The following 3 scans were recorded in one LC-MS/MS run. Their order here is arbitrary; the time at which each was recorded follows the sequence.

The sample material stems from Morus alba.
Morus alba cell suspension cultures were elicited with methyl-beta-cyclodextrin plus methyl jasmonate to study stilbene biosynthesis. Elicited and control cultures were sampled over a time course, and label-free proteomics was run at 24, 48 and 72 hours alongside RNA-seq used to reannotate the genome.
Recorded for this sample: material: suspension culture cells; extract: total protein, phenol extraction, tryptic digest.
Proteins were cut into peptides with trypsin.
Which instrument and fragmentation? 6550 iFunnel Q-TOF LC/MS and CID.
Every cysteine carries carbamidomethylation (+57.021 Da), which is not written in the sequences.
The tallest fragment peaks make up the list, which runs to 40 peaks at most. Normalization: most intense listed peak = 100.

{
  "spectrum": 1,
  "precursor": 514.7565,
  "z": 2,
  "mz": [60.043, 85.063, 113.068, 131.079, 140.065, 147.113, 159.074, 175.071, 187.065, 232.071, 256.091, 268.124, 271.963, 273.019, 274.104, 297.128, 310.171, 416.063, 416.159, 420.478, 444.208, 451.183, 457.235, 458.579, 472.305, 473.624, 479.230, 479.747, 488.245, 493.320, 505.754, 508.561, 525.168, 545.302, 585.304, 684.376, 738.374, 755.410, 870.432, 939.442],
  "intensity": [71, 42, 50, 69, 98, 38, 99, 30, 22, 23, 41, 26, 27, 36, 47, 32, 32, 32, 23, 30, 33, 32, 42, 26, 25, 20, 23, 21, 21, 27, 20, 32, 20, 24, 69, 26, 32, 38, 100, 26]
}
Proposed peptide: ASDAVQFYK
Probability: 99%
Alternative assignments: none
Ions assigned: a2 at 131.08, y1 at 147.11, b2 at 159.07, b3-H2O at 256.09, b3 at 274.10, y2 at 310.17, b5 at 444.21, y8++ at 479.23, p-H2O++ at 505.75, y4 at 585.30, y5 at 684.38, y6-NH3 at 738.37, y6 at 755.41, y7 at 870.43, y8-H2O at 939.44
RT: 35.7 min

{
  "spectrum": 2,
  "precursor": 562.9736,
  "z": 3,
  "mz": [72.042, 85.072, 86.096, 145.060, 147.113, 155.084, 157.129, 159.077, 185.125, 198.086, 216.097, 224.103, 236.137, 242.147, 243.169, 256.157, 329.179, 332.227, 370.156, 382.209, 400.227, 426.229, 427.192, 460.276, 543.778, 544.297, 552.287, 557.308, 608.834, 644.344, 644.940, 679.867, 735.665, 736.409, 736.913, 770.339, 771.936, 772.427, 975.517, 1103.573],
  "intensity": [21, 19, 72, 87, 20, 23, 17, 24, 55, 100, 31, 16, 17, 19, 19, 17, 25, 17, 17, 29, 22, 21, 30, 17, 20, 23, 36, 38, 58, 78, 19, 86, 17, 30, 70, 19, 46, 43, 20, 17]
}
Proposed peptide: GSALAALQGTNEEIGKK
Probability: 99%
Alternative assignments: none
Ions assigned: Imm-L/I at 86.10, b2 at 145.06, y1 at 147.11, int(SA) at 159.08, b3-H2O at 198.09, b3 at 216.10, b4 at 329.18, y3 at 332.23, b5-H2O at 382.21, b5 at 400.23, y10-NH3++ at 543.78, y10++ at 552.29, y11++ at 608.83, y12++ at 644.34, y13++ at 679.87, y14++ at 736.41, y15++ at 771.94, y9 at 975.52, y10 at 1103.57
RT: 48.1 min

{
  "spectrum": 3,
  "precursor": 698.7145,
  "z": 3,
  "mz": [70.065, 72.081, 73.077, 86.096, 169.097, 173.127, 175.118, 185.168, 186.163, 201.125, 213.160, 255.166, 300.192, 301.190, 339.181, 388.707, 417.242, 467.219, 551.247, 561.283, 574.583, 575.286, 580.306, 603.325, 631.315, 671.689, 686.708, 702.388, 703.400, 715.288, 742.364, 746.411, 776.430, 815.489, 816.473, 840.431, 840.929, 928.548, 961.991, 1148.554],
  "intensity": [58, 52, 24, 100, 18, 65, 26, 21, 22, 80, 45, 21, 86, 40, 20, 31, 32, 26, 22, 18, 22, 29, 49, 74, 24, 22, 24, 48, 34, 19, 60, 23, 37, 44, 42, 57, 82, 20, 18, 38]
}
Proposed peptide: HTVEIPVSESSILVWEIR
Probability: 99%
Alternative assignments: none
Ions assigned: Imm-P at 70.07, Imm-V at 72.08, Imm-L/I at 86.10, y1 at 175.12, int(LV) at 213.16, b6++ at 339.18, y3 at 417.24, b4 at 467.22, b5 at 580.31, y4 at 603.33, b12-H2O++ at 631.32, y5 at 702.39, b14++ at 746.41, b7 at 776.43, y6 at 815.49, y7 at 928.55, b11-H2O at 1148.55
RT: 93.4 min